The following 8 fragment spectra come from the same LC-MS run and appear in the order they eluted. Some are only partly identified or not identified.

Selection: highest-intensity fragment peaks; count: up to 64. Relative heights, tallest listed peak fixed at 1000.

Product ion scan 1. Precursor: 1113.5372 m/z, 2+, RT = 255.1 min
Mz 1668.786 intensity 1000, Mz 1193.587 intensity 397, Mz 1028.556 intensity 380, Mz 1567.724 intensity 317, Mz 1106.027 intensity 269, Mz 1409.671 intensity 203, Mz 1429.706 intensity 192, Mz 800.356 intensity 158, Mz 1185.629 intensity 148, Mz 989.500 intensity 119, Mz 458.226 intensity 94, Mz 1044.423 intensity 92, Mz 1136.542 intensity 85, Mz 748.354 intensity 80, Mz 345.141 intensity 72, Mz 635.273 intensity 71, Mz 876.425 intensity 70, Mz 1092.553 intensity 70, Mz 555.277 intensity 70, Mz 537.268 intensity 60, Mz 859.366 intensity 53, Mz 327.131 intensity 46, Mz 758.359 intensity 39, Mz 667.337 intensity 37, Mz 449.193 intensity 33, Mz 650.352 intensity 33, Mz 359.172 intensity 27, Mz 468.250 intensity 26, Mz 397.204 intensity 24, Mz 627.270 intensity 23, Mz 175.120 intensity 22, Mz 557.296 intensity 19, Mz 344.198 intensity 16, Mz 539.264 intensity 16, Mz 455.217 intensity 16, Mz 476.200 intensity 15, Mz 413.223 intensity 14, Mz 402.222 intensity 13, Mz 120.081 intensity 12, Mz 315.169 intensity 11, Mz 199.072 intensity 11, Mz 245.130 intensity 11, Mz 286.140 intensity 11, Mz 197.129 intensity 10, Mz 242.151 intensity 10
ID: DTQLVTGTSEGFLQLWNC(+57.02)R as its M+1 isotope (99%)
Modifications: carbamidomethylation on C18
What each peak is: y_1+ (175.12); y_3+ (449.19); y_4+ (635.27); y_5+ (748.35); y_6+ (876.43); y_7+ (989.50); y_9+ (1193.59); y_11+ (1409.67); y_13+ (1567.72); y_14+ (1668.79); b_3+ (345.14); b_4+ (458.23); b_5+ (557.30); b_2-H2O+ (199.07); b_3-H2O+ (327.13); internal-QL (242.15); imm. F (120.08)

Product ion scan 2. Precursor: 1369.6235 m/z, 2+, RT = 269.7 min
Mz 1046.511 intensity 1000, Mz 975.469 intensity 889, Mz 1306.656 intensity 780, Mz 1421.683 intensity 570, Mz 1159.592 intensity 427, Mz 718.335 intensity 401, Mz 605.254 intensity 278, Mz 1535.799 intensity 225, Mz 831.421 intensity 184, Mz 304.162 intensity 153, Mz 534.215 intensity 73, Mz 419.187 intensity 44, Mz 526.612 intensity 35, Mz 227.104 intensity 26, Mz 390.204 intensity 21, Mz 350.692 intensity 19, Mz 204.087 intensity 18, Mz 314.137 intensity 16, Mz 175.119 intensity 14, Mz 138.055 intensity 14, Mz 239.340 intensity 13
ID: NSEGGGPESASNDLDFLAGSILADDER as its M+2 isotope (85%); none of these (15%)
Modifications: none
Species: Toxoplasma gondii
What each peak is: y_1+ (175.12); y_2+ (304.16); y_3+ (419.19); y_4+ (534.22); y_5+ (605.25); y_6+ (718.34); y_7+ (831.42); y_9+ (975.47); y_10+ (1046.51); y_11+ (1159.59); y_12+ (1306.66); y_13+ (1421.68); internal-PE (227.10); internal-PES (314.14)

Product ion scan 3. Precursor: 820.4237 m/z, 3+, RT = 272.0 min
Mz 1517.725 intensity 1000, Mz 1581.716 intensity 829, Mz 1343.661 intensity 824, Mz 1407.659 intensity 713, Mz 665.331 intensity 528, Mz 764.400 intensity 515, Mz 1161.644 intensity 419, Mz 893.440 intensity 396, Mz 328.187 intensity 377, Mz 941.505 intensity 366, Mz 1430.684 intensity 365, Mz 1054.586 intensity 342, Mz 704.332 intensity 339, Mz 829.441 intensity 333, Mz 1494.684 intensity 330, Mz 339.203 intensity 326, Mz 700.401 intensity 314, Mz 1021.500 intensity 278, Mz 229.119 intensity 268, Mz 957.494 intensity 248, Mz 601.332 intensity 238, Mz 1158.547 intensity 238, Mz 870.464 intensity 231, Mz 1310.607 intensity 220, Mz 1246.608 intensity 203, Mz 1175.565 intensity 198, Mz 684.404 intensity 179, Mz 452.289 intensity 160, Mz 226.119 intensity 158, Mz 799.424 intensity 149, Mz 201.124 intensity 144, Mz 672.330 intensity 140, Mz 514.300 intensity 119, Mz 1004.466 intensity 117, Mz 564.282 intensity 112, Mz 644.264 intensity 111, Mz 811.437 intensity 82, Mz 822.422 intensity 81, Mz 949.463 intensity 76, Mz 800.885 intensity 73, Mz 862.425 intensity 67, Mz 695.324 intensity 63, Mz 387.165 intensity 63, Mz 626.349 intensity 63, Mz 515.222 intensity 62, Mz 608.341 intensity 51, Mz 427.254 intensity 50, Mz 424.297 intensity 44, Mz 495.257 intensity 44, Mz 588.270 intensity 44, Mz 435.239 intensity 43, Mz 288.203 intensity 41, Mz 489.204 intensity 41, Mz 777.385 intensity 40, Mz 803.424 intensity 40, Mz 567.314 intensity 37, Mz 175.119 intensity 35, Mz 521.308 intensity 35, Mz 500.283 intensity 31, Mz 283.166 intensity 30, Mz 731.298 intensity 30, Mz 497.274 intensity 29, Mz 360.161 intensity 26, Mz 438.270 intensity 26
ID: DLVVPQLISSPAW(+31.99)QEVTEM(+15.99)LR (90%)
Modifications: dioxidation on W13 and oxidation on M19
Species: Toxoplasma gondii
What each peak is: y_1+ (175.12); y_2+ (288.20); y_3+ (435.24); y_4+ (564.28); y_5+ (665.33); y_6+ (764.40); y_7+ (893.44); y_8+ (1021.50); y_10+ (1310.61); y_11+ (1407.66); y_11++ (704.33); y_12+ (1494.68); y_13+ (1581.72); b_2+ (229.12); b_3+ (328.19); b_4+ (427.25); y_4-CH4SO+ (500.28); y_5-CH4SO+ (601.33); y_6-CH4SO+ (700.40); y_7-CH4SO+ (829.44); y_8-NH3+ (1004.47); y_9-CH4SO+ (1175.57); y_10-CH4SO+ (1246.61); y_11-CH4SO+ (1343.66); y_11-CH4SO++ (672.33); y_11-H2O++ (695.32); y_13-CH4SO+ (1517.73); a_2+ (201.12); internal-PQ (226.12); internal-PQL (339.20); internal-PAW(+31.99) (387.17); internal-VPQL (438.27); internal-PQLI (452.29); internal-PQLISS (626.35); internal-PAW(+31.99)QE (644.26)

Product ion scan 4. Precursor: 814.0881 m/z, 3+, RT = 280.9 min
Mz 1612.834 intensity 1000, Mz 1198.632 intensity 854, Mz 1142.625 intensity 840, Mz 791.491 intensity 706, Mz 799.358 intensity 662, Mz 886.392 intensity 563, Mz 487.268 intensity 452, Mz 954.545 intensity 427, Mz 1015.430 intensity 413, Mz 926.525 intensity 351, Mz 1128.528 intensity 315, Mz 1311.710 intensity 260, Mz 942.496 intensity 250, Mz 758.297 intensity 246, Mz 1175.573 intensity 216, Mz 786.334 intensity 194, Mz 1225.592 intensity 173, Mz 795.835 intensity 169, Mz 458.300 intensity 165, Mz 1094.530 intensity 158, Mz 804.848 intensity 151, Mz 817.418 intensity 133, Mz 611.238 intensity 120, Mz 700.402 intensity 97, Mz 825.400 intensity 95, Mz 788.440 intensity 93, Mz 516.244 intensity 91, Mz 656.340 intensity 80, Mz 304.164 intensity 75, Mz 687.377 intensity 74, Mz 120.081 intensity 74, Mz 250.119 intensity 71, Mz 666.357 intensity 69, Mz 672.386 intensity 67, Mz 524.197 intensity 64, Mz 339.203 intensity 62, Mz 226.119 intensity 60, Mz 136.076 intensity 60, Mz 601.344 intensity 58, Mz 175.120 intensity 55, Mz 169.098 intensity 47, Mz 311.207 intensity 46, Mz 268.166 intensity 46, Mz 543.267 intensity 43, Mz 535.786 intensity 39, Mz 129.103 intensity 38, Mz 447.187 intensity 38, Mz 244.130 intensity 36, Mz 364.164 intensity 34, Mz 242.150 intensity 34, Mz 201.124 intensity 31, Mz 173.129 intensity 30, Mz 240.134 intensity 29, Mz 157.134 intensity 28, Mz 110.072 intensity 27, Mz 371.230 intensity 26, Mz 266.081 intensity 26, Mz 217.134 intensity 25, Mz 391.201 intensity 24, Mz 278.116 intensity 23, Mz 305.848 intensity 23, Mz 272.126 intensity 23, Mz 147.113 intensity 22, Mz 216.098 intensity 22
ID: RTLTIDNIVDGLLESPGEPDER as its M+1 isotope (90%)
Modifications: none
What each peak is: y_1+ (175.12); y_2+ (304.16); y_4+ (516.24); y_7+ (799.36); y_8+ (886.39); y_9+ (1015.43); y_10+ (1128.53); b_6+ (700.40); b_11+ (1198.63); b_12+ (1311.71); internal-VDG (272.13)

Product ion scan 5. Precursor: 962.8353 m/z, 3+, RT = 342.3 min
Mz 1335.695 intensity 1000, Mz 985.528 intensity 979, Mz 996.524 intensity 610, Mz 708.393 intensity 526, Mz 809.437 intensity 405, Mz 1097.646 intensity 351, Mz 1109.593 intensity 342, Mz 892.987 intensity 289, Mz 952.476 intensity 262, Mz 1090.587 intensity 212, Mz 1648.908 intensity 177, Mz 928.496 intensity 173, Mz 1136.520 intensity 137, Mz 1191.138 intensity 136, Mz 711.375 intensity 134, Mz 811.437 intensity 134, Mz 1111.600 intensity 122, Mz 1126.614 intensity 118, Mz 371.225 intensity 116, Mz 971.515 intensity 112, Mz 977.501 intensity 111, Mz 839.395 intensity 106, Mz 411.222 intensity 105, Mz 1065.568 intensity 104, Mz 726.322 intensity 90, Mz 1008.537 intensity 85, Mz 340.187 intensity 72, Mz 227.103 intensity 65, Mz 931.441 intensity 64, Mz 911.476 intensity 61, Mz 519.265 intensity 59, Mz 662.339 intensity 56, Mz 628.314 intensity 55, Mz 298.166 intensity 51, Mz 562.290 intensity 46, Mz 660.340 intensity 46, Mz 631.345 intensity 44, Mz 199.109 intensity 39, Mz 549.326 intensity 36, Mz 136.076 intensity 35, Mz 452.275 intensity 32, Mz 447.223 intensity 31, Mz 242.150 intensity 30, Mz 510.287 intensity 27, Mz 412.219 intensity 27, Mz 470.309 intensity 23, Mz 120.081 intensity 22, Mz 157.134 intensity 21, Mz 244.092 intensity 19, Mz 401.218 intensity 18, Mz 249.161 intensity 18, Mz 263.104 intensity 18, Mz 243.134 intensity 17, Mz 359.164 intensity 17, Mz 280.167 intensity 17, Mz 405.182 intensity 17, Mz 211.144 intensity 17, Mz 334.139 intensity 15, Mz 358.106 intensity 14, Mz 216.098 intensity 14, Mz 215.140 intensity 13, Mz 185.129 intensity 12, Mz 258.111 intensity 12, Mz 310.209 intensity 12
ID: NRPENDIIIEQVIIHANPIAEMDQL as its M+1 isotope (90%)
Modifications: none
Species: Toxoplasma gondii
What each peak is: b_6+ (726.32); b_7+ (839.40); b_8+ (952.48); b_9+ (1065.57); b_12++ (711.38); b_15++ (892.99); b_16++ (928.50); b_17++ (985.53); b_19++ (1090.59); y_2-H2O+ (242.15); y_2-NH3+ (243.13); internal-PIAE (411.22)

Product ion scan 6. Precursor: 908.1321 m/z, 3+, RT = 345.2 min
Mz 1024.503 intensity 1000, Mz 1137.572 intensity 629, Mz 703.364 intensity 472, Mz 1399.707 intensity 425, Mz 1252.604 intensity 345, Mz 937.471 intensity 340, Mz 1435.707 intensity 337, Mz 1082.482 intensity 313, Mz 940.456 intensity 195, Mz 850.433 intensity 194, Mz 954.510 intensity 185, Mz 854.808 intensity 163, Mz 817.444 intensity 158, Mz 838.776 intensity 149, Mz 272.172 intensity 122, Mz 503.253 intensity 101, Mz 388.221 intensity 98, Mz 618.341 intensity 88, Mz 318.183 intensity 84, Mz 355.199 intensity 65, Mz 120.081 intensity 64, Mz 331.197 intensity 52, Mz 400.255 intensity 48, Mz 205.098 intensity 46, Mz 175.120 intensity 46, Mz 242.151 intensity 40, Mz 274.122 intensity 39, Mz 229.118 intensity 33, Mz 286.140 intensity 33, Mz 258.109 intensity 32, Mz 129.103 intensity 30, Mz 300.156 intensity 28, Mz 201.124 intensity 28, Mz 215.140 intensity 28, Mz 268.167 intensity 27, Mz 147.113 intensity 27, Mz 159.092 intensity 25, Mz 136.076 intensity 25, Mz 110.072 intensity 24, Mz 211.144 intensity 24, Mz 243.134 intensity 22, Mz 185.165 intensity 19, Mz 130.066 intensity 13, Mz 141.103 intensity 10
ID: WSPEKPIQLATAFDLSSFPFFHR as its M+1 isotope (75%); WSPEKPIQ(+0.98)LATAFDLSSFPFFHR (15%)
The extra dalton could be deamidation or an isotope peak.
Species: Toxoplasma gondii
What each peak is (first sequence): y_1+ (175.12); y_5+ (703.36); y_6+ (850.43); y_7+ (937.47); y_8+ (1024.50); y_9+ (1137.57); y_10+ (1252.60); y_11+ (1399.71); b_2+ (274.12); internal-LS (201.12); internal-PI (211.14); internal-DL (229.12); internal-IQ (242.15); internal-PEK (355.20); imm. H (110.07); imm. F (120.08); imm. W (159.09)

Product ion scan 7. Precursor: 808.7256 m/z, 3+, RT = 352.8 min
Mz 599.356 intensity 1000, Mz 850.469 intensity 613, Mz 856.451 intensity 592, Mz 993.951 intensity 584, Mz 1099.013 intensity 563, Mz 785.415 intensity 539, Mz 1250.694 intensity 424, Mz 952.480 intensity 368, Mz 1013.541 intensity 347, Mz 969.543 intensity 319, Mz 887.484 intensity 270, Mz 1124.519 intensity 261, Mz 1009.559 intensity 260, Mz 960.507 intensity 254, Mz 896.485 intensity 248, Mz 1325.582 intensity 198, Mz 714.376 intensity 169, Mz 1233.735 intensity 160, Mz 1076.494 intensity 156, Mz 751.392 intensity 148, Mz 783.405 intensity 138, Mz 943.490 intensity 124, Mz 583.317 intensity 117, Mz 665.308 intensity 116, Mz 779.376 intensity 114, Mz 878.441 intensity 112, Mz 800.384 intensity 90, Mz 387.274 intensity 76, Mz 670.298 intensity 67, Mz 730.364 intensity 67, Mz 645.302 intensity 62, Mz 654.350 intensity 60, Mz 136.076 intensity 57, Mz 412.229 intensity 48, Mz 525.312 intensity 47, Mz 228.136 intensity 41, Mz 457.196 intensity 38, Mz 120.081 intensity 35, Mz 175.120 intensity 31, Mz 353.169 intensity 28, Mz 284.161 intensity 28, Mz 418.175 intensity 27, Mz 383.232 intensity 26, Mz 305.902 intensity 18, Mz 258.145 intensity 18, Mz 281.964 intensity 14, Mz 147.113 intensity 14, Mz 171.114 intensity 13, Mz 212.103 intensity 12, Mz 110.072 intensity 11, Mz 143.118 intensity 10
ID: INPLC(+57.02)LDEFAEMLAADPDLVR and a sodium ion in place of a proton (+21.982 Da), position not fixed by the fragments (90%)
Species: Toxoplasma gondii
What each peak is: y_1+ (175.12); y_3+ (387.27); y_5+ (599.36); y_6+ (714.38); y_7+ (785.42); y_8+ (856.45); y_9+ (969.54); y_17++ (993.95); y_19++ (1099.01); b_2+ (228.14); b_9+ (1124.52); internal-NP (212.10); imm. F (120.08)

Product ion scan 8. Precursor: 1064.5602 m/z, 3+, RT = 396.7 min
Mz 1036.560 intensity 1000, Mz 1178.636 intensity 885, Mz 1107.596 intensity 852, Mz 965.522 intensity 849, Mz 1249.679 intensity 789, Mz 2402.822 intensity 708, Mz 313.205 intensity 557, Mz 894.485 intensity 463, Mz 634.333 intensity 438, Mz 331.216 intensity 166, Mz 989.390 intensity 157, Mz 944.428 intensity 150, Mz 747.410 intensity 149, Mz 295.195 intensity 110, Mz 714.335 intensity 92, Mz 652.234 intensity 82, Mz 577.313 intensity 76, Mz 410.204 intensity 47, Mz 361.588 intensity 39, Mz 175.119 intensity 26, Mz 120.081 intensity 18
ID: GDEPLTTGQNVGTVLGFAALAAAAAFLGMGLTR as its M+1 isotope (85%); GDEPLTTGQN(+0.98)VGTVLGFAALAAAAAFLGMGLTR (5%)
The extra dalton could be deamidation or an isotope peak.
Modifications: none
Species: Toxoplasma gondii
What each peak is (first sequence): y_1+ (175.12); y_5+ (577.31); y_6+ (634.33); y_7+ (747.41); y_8+ (894.49); y_9+ (965.52); y_10+ (1036.56); y_11+ (1107.60); y_12+ (1178.64); y_13+ (1249.68); b_7+ (714.34); imm. F (120.08)

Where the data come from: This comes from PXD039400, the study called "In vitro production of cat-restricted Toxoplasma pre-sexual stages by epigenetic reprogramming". Species in the dataset: Homo sapiens and Toxoplasma gondii RH. Sample details: strain: RH AP2XII-1 mAID / AP2XI-2 mAID; material: infected human foreskin fibroblast cells; genotype: AP2XII-1 and AP2XI-2 conditional double knockdown (auxin-inducible degron); treatment: indole-3-acetic acid (AP2 depletion); time: 48 h; medium: DMEM with 10% fetal bovine serum. Proteolysis was carried out with trypsin. Mass spectrometer used: Q Exactive HF.